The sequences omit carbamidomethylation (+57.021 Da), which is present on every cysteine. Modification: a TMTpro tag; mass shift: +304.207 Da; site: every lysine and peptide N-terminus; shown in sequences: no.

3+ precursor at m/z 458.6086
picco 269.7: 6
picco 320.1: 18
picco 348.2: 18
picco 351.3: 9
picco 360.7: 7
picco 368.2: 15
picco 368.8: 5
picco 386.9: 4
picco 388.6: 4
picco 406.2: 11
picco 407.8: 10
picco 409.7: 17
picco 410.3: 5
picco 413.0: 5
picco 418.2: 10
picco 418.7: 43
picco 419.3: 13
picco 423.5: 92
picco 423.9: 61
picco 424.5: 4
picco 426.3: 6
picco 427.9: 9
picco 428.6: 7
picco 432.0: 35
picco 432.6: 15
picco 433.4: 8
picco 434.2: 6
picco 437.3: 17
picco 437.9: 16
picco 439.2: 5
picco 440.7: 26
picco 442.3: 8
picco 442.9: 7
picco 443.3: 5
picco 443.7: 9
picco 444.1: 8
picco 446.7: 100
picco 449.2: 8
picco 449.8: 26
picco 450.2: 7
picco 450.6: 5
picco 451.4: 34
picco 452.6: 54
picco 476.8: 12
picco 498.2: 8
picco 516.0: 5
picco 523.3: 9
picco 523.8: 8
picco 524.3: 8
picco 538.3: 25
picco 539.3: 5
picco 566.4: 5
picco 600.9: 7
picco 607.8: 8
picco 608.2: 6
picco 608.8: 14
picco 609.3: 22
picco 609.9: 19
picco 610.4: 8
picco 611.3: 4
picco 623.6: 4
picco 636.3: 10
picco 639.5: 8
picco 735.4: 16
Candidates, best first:
  TTEVTSK - very high
Theoretical neutral mass: 1372.8059 Da
Intensity explained: 23%
Fragment matches:
- 452.6: precursor-H2O^3
- 418.7: b5^2
- 451.4: y1
- 538.3: y2
- 735.4: b4
- 368.2: b4^2
- 406.2: b1
- 636.3: b3
- 433.4: y1-H2O
- 639.5: y3
- 539.3: y2 M+1

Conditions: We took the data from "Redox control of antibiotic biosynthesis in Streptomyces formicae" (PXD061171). organism=Streptomyces formicae. Enzymatic digestion was performed using trypsin. Spectra from Orbitrap Eclipse, fragmentation method CID. Low-resolution MS/MS; allow 0.5 m/z on fragment masses.